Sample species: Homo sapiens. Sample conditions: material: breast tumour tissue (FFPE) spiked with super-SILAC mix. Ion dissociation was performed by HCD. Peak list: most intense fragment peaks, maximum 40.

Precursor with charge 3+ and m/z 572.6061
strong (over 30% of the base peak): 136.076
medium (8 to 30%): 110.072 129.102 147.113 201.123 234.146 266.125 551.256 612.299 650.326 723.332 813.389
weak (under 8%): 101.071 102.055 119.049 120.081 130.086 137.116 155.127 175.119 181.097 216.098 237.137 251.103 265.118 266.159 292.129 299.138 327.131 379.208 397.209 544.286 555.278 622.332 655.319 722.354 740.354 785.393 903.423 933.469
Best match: AGHLN[+0.9840]GVYYQGGTYSK
How sure: 0.99
Not ruled out: none close
Modified residues: deamidation on N5; Molecular formula: C77H110N20O25; Precursor error: +0.8 ppm; Intensity explained: 81%; Cleavages seen: 11 of 15; Protein match: Fibrinogen gamma chain (FGG, P02679); Position in protein: 367-382
Annotated peaks: 136.08: imm(Y); 612.30: y6; 650.33: b7; 813.39: b8; 129.10: y1-H2O; 266.13: b3; 723.33: y7-NH3; 110.07: imm(H); 234.15: y2; 147.11: y1; 551.26: b6; 379.21: b4; 397.21: y3; 622.33: a7; 740.35: y7; 903.42: y8; 785.39: a8; 130.09: y1-NH3; 101.07: a2; 555.28: y5; 265.12: internal-TY; 722.35: y7-H2O; 292.13: internal-YQ; 251.10: internal-YS; 216.10: internal-GGT